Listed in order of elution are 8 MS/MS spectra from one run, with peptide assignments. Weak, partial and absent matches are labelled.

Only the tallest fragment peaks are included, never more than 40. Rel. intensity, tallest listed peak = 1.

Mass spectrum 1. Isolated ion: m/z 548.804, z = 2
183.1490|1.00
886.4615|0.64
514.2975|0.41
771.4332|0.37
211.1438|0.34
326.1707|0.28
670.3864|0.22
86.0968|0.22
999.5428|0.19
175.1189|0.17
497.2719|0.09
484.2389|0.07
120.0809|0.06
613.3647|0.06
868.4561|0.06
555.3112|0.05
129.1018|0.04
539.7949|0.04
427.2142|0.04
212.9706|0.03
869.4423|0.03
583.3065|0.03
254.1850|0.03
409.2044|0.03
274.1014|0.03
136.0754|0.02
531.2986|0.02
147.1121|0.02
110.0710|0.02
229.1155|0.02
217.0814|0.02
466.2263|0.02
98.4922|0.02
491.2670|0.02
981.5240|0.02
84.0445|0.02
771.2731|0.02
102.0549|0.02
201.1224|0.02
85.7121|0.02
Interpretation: PLDTGVPLER
Assignment confidence: 99%
Other contenders: none close
Peaks accounted for:
183.1490|1.00 [a2]
886.4615|0.64 [y8]
514.2975|0.41 [y4]
771.4332|0.37 [y7]
211.1438|0.34 [b2]
326.1707|0.28 [b3]
670.3864|0.22 [y6]
86.0968|0.22 [imm(L/I)]
999.5428|0.19 [y9]
175.1189|0.17 [y1]
497.2719|0.09 [y4-NH3]
484.2389|0.07 [b5]
120.0809|0.06 [none]
613.3647|0.06 [y5]
868.4561|0.06 [y8-H2O]
555.3112|0.05 [a6]
129.1018|0.04 [none]
539.7949|0.04 [precursor-H2O^2]
427.2142|0.04 [b4]
212.9706|0.03 [none]
869.4423|0.03 [y8-NH3]
583.3065|0.03 [b6]
254.1850|0.03 [none]
409.2044|0.03 [b4-H2O]
274.1014|0.03 [int DTG]
136.0754|0.02 [none]
531.2986|0.02 [none]
147.1121|0.02 [none]
110.0710|0.02 [none]
229.1155|0.02 [int LD]
217.0814|0.02 [int DT]
466.2263|0.02 [b5-H2O]
98.4922|0.02 [none]
491.2670|0.02 [y9-H2O^2]
981.5240|0.02 [none]
84.0445|0.02 [imm(E-H2O)]
771.2731|0.02 [none]
102.0549|0.02 [imm(E)]
201.1224|0.02 [int LD-CO]
85.7121|0.02 [none]

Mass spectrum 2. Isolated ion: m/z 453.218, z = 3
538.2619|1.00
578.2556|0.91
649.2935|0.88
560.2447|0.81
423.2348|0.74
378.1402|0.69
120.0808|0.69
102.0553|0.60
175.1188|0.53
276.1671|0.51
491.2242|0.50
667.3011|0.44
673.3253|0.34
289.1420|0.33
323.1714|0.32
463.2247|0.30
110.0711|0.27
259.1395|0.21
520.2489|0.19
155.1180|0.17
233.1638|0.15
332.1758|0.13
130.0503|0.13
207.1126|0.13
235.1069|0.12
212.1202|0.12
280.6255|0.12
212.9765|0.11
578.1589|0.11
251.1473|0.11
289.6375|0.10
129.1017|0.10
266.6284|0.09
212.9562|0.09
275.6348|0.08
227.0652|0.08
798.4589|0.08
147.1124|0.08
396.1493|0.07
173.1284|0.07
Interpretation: EEHLS[-18.0106]IEDFTR
Assignment confidence: 85%
Other contenders: none close
Peaks accounted for:
538.2619|1.00 [y4]
578.2556|0.91 [b5]
649.2935|0.88 [y5-H2O]
560.2447|0.81 [b5-H2O]
423.2348|0.74 [y3]
378.1402|0.69 [b3-H2O]
120.0808|0.69 [imm(F)]
102.0553|0.60 [a1]
175.1188|0.53 [y1]
276.1671|0.51 [y2]
491.2242|0.50 [b4-H2O]
667.3011|0.44 [y5]
673.3253|0.34 [b6-H2O]
289.1420|0.33 [none]
323.1714|0.32 [none]
463.2247|0.30 [none]
110.0711|0.27 [imm(H)]
259.1395|0.21 [y2-NH3]
520.2489|0.19 [y4-H2O]
155.1180|0.17 [none]
233.1638|0.15 [none]
332.1758|0.13 [none]
130.0503|0.13 [none]
207.1126|0.13 [none]
235.1069|0.12 [none]
212.1202|0.12 [y3^2]
280.6255|0.12 [b5-H2O^2]
212.9765|0.11 [none]
578.1589|0.11 [none]
251.1473|0.11 [none]
289.6375|0.10 [b5^2]
129.1017|0.10 [none]
266.6284|0.09 [none]
212.9562|0.09 [none]
275.6348|0.08 [none]
227.0652|0.08 [none]
798.4589|0.08 [none]
147.1124|0.08 [none]
396.1493|0.07 [b3]
173.1284|0.07 [none]

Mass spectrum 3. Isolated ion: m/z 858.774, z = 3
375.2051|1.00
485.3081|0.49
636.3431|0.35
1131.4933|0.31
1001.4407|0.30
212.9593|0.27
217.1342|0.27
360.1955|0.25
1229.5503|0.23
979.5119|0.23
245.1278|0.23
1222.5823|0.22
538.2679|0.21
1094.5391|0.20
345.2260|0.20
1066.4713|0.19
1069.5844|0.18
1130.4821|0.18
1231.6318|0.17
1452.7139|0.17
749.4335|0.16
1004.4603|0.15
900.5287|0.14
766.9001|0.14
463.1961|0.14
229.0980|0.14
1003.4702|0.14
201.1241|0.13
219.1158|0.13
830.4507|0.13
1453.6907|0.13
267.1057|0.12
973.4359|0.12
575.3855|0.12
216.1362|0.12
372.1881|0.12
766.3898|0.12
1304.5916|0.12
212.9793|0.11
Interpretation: SKGVTVQTVSPFLVETNM[+15.9949]TYPMK with an M+1 precursor
Assignment confidence: 90%
Other contenders: none close
Peaks accounted for:
375.2051|1.00 [y3]
485.3081|0.49 [none]
636.3431|0.35 [none]
1131.4933|0.31 [y9 iso1]
1001.4407|0.30 [y8]
212.9593|0.27 [none]
217.1342|0.27 [none]
360.1955|0.25 [none]
1229.5503|0.23 [y10]
979.5119|0.23 [none]
245.1278|0.23 [none]
1222.5823|0.22 [none]
538.2679|0.21 [y4]
1094.5391|0.20 [none]
345.2260|0.20 [none]
1066.4713|0.19 [none]
1069.5844|0.18 [none]
1130.4821|0.18 [y9]
1231.6318|0.17 [none]
1452.7139|0.17 [none]
749.4335|0.16 [none]
1004.4603|0.15 [none]
900.5287|0.14 [none]
766.9001|0.14 [none]
463.1961|0.14 [none]
229.0980|0.14 [none]
1003.4702|0.14 [none]
201.1241|0.13 [none]
219.1158|0.13 [none]
830.4507|0.13 [none]
1453.6907|0.13 [none]
267.1057|0.12 [none]
973.4359|0.12 [none]
575.3855|0.12 [none]
216.1362|0.12 [b2]
372.1881|0.12 [none]
766.3898|0.12 [none]
1304.5916|0.12 [none]
212.9793|0.11 [none]

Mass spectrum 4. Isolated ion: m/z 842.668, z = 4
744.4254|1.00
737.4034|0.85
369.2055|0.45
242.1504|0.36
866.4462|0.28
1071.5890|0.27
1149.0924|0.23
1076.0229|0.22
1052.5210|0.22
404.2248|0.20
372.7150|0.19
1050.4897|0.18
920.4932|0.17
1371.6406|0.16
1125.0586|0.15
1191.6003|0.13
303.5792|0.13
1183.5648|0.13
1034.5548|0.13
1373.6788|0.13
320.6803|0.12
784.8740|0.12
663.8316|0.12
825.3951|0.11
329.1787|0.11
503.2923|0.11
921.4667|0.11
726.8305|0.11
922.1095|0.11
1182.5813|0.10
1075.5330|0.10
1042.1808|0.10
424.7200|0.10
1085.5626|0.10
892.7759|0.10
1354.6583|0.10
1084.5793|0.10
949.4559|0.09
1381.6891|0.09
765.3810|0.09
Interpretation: LQSQM[+15.9949]SGQQLVDQSHVVLSTMWEPHVTQR with an M+2 precursor
Assignment confidence: 90%
Other contenders: none close
Peaks accounted for:
744.4254|1.00 [none]
737.4034|0.85 [y6]
369.2055|0.45 [y6^2]
242.1504|0.36 [b2]
866.4462|0.28 [y7]
1071.5890|0.27 [none]
1149.0924|0.23 [none]
1076.0229|0.22 [none]
1052.5210|0.22 [y8]
404.2248|0.20 [y3]
372.7150|0.19 [none]
1050.4897|0.18 [none]
920.4932|0.17 [none]
1371.6406|0.16 [y11]
1125.0586|0.15 [y19^2]
1191.6003|0.13 [none]
303.5792|0.13 [none]
1183.5648|0.13 [y9]
1034.5548|0.13 [none]
1373.6788|0.13 [none]
320.6803|0.12 [y5^2]
784.8740|0.12 [none]
663.8316|0.12 [none]
825.3951|0.11 [none]
329.1787|0.11 [b3]
503.2923|0.11 [y4]
921.4667|0.11 [y24^3]
726.8305|0.11 [none]
922.1095|0.11 [none]
1182.5813|0.10 [none]
1075.5330|0.10 [y18^2]
1042.1808|0.10 [y27^3]
424.7200|0.10 [y7-H2O^2]
1085.5626|0.10 [none]
892.7759|0.10 [none]
1354.6583|0.10 [b24-H2O^2]
1084.5793|0.10 [none]
949.4559|0.09 [none]
1381.6891|0.09 [y24^2]
765.3810|0.09 [none]

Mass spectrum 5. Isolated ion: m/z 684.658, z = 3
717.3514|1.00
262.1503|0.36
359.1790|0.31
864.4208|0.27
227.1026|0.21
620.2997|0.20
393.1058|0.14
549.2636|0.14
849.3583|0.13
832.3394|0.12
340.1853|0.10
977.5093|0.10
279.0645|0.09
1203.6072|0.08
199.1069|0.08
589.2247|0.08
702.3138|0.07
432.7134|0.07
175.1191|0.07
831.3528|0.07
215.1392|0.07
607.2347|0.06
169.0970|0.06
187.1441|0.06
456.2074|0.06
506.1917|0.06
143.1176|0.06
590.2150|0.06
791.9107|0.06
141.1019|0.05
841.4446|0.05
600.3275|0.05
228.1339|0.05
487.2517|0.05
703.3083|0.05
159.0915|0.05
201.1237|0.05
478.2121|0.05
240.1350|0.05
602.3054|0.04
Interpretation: DM[+31.9898]NLTLEPEIFPAATDSR
Assignment confidence: 85%
Other contenders: none close
Peaks accounted for:
717.3514|1.00 [y7]
262.1503|0.36 [y2]
359.1790|0.31 [y7^2]
864.4208|0.27 [y8]
227.1026|0.21 [int EP]
620.2997|0.20 [y6]
393.1058|0.14 [b3]
549.2636|0.14 [y5]
849.3583|0.13 [b7]
832.3394|0.12 [b7-NH3]
340.1853|0.10 [int LEP]
977.5093|0.10 [y9]
279.0645|0.09 [b2]
1203.6072|0.08 [y11]
199.1069|0.08 [int EP-CO]
589.2247|0.08 [b5-H2O]
702.3138|0.07 [b6-H2O]
432.7134|0.07 [y8^2]
175.1191|0.07 [y1]
831.3528|0.07 [b7-H2O]
215.1392|0.07 [int LT]
607.2347|0.06 [b5]
169.0970|0.06 [int PA]
187.1441|0.06 [int LT-CO]
456.2074|0.06 [int PAATD]
506.1917|0.06 [b4]
143.1176|0.06 [none]
590.2150|0.06 [b5-NH3]
791.9107|0.06 [none]
141.1019|0.05 [int PA-CO]
841.4446|0.05 [none]
600.3275|0.05 [none]
228.1339|0.05 [int NL]
487.2517|0.05 [int PEIF]
703.3083|0.05 [none]
159.0915|0.05 [none]
201.1237|0.05 [none]
478.2121|0.05 [none]
240.1350|0.05 [int PAA]
602.3054|0.04 [y11^2]

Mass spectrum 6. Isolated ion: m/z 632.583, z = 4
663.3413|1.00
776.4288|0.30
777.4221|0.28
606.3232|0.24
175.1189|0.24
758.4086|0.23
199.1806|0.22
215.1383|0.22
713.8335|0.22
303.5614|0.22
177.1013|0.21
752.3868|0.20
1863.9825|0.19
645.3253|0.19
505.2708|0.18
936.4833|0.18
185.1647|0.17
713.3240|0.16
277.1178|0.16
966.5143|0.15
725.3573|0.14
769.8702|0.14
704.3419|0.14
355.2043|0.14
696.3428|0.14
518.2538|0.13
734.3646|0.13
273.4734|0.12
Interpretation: AADPTFAMGHAIANGLVLIGTGSSVR with an M+1 precursor
Assignment confidence: 80%
Other contenders: AADPTFAMGHAIAN[+0.9840]GLVLIGTGSSVR, 10%
Either deamidation, or the instrument picked a heavier isotope.
Peaks accounted for (first sequence):
663.3413|1.00 [y7]
776.4288|0.30 [y8]
777.4221|0.28 [none]
606.3232|0.24 [y6]
175.1189|0.24 [y1]
758.4086|0.23 [y8-H2O]
199.1806|0.22 [none]
215.1383|0.22 [none]
713.8335|0.22 [none]
303.5614|0.22 [none]
177.1013|0.21 [none]
752.3868|0.20 [none]
1863.9825|0.19 [b19]
645.3253|0.19 [y7-H2O]
505.2708|0.18 [y5]
936.4833|0.18 [none]
185.1647|0.17 [none]
713.3240|0.16 [b15^2]
277.1178|0.16 [none]
966.5143|0.15 [none]
725.3573|0.14 [none]
769.8702|0.14 [b16^2]
704.3419|0.14 [none]
355.2043|0.14 [none]
696.3428|0.14 [none]
518.2538|0.13 [none]
734.3646|0.13 [none]
273.4734|0.12 [none]

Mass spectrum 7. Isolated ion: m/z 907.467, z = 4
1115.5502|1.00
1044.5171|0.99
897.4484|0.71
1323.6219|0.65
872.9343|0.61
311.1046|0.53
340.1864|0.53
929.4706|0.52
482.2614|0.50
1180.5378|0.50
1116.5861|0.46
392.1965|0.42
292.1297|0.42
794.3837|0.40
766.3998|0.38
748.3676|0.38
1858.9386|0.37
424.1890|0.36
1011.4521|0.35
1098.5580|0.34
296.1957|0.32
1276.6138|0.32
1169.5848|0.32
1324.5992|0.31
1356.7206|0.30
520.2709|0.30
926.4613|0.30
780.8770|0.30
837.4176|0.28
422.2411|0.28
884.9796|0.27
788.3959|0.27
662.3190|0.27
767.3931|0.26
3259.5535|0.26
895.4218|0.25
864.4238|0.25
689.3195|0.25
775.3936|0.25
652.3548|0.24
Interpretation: YQQGVPEGVHDLPPGVALPLESNLAFMNGISFTK with an M+1 precursor
Assignment confidence: 90%
Other contenders: none close
Peaks accounted for:
1115.5502|1.00 [y10]
1044.5171|0.99 [y9]
897.4484|0.71 [y8]
1323.6219|0.65 [b12]
872.9343|0.61 [b17^2]
311.1046|0.53 [none]
340.1864|0.53 [int PLE]
929.4706|0.52 [b18^2]
482.2614|0.50 [y4]
1180.5378|0.50 [none]
1116.5861|0.46 [none]
392.1965|0.42 [a3]
292.1297|0.42 [b2]
794.3837|0.40 [none]
766.3998|0.38 [y7]
748.3676|0.38 [none]
1858.9386|0.37 [none]
424.1890|0.36 [none]
1011.4521|0.35 [none]
1098.5580|0.34 [none]
296.1957|0.32 [none]
1276.6138|0.32 [none]
1169.5848|0.32 [none]
1324.5992|0.31 [none]
1356.7206|0.30 [none]
520.2709|0.30 [none]
926.4613|0.30 [none]
780.8770|0.30 [none]
837.4176|0.28 [b16^2]
422.2411|0.28 [int PPGVA]
884.9796|0.27 [none]
788.3959|0.27 [none]
662.3190|0.27 [b12^2]
767.3931|0.26 [none]
3259.5535|0.26 [none]
895.4218|0.25 [none]
864.4238|0.25 [b17-NH3^2]
689.3195|0.25 [none]
775.3936|0.25 [none]
652.3548|0.24 [y6]

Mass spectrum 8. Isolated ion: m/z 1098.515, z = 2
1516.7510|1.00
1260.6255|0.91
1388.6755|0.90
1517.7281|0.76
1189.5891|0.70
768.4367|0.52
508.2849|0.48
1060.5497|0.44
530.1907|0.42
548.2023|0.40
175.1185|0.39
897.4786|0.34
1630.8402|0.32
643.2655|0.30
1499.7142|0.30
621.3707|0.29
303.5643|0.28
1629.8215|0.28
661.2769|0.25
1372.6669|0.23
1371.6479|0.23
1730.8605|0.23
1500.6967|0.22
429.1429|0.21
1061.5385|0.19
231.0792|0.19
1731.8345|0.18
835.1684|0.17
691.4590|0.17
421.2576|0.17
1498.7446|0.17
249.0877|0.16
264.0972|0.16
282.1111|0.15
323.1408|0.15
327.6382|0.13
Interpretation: ESTM[+15.9949]TLQQAEYEFLSFVR with an M+1 precursor
Assignment confidence: 90%
Other contenders: none close
Peaks accounted for:
1516.7510|1.00 [y12]
1260.6255|0.91 [y10]
1388.6755|0.90 [y11]
1517.7281|0.76 [none]
1189.5891|0.70 [y9]
768.4367|0.52 [y6]
508.2849|0.48 [y4]
1060.5497|0.44 [y8]
530.1907|0.42 [none]
548.2023|0.40 [b5-H2O]
175.1185|0.39 [y1]
897.4786|0.34 [y7]
1630.8402|0.32 [none]
643.2655|0.30 [none]
1499.7142|0.30 [y12-NH3]
621.3707|0.29 [y5]
303.5643|0.28 [none]
1629.8215|0.28 [y13]
661.2769|0.25 [b6-H2O]
1372.6669|0.23 [none]
1371.6479|0.23 [y11-NH3]
1730.8605|0.23 [y14]
1500.6967|0.22 [none]
429.1429|0.21 [none]
1061.5385|0.19 [none]
231.0792|0.19 [int TM[+15.9949]-H2O]
1731.8345|0.18 [none]
835.1684|0.17 [none]
691.4590|0.17 [none]
421.2576|0.17 [y3]
1498.7446|0.17 [y12-H2O]
249.0877|0.16 [int TM[+15.9949]]
264.0972|0.16 [none]
282.1111|0.15 [none]
323.1408|0.15 [none]
327.6382|0.13 [none]

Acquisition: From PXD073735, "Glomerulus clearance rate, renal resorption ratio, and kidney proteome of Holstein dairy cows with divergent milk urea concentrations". The sample comes from Bos taurus. Digestion: trypsin. Instrument = Q Exactive HF.